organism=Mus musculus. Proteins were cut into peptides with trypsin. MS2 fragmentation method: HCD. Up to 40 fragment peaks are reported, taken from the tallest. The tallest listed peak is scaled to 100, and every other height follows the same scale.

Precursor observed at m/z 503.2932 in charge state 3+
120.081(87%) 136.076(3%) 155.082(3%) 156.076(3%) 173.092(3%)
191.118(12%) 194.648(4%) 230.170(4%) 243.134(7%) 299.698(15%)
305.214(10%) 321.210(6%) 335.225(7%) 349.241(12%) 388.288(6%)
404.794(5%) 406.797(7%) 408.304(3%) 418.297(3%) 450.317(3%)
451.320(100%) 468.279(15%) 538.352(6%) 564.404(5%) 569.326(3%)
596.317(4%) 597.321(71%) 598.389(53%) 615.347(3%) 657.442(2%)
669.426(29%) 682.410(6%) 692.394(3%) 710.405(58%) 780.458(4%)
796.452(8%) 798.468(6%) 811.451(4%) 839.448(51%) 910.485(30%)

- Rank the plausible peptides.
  {"[+304.2071]-YELEAFK[+304.2071]": "almost certain"}

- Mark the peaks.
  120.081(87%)[immonium F] 136.076(3%)[immonium Y] 155.082(3%)[unknown] 156.076(3%)[unknown] 173.092(3%)[unknown]
191.118(12%)[unknown] 194.648(4%)[unknown] 230.170(4%)[unknown] 243.134(7%)[EL internal] 299.698(15%)[y2++]
305.214(10%)[cleaved tag] 321.210(6%)[unknown] 335.225(7%)[unknown] 349.241(12%)[unknown] 388.288(6%)[unknown]
404.794(5%)[unknown] 406.797(7%)[unknown] 408.304(3%)[unknown] 418.297(3%)[unknown] 450.317(3%)[unknown]
451.320(100%)[y1] 468.279(15%)[b1] 538.352(6%)[unknown] 564.404(5%)[unknown] 569.326(3%)[a2]
596.317(4%)[unknown] 597.321(71%)[b2] 598.389(53%)[y2] 615.347(3%)[unknown] 657.442(2%)[unknown]
669.426(29%)[y3] 682.410(6%)[a3] 692.394(3%)[b3-H2O] 710.405(58%)[b3] 780.458(4%)[y4-H2O]
796.452(8%)[unknown] 798.468(6%)[y4] 811.451(4%)[a4] 839.448(51%)[b4] 910.485(30%)[b5]